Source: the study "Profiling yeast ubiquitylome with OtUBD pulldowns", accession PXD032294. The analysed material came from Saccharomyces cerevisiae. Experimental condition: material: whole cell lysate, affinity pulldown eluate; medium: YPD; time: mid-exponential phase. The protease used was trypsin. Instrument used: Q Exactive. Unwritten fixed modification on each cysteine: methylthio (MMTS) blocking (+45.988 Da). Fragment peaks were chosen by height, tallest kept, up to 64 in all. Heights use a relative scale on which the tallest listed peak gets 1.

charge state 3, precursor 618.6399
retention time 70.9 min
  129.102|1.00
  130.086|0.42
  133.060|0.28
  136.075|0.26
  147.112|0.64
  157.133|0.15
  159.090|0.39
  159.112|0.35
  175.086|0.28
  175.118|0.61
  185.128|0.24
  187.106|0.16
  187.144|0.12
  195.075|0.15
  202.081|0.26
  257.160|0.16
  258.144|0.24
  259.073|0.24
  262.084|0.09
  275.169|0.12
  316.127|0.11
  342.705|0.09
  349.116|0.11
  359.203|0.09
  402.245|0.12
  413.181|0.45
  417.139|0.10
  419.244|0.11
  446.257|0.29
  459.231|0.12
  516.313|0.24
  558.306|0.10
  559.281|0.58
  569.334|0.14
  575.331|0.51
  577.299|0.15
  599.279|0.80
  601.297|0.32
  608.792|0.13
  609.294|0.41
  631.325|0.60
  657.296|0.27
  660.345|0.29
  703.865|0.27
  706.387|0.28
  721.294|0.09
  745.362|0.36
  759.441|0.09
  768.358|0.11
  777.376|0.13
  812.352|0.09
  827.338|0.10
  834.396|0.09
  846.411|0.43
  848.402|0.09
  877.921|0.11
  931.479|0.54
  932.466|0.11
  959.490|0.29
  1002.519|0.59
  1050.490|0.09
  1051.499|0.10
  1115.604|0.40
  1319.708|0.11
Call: VSNM(+15.99)SGFLAGDKDQLQK
Chance of being right: 99%
Chemical formula: C78H128N22O28S; Calculated mass: 1852.8989 Da; Cleavages seen: 12 of 16; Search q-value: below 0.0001; Source protein: Heme-responsive zinc finger transcription factor HAP1 (HAP1, P0CE41); Residues: 1176-1192; Organism: Saccharomyces cerevisiae; Precursor neutral mass: 1852.898 Da
Matched peaks:
  147.11 y1
  275.17 y2
  516.31 y4
  759.44 y6
  931.48 y8
  1002.52 y9
  1115.60 y10
  558.31 y10^2
  1319.71 y12
  660.35 y12^2
  703.87 y13^2
  777.38 y14^2
  834.40 y15^2
  877.92 y16^2
  187.11 b2
  129.10 y1-18
  130.09 y1-17
  257.16 y2-18
  258.14 y2-17
  721.29 b7-18
  159.11 a2
  349.12 internal SNM(+15.99)